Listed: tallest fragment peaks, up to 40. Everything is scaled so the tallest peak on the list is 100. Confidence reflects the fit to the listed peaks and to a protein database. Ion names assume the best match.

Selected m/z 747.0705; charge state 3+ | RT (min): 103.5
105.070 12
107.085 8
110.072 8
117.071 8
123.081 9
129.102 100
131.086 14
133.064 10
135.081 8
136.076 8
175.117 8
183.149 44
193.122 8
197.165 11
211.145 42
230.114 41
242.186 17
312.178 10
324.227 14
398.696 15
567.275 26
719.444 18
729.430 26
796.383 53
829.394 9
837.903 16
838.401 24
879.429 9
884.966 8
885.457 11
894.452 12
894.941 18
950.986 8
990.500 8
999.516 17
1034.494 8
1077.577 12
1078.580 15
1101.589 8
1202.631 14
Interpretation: none found
Observed mass: 2238.190 Da

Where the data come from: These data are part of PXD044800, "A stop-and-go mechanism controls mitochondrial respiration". The sample material stems from Saccharomyces cerevisiae. Recorded for this sample: material: mitochondria. The digest was prepared with trypsin. The mass spectrometer used for acquisition was Orbitrap Exploris 480.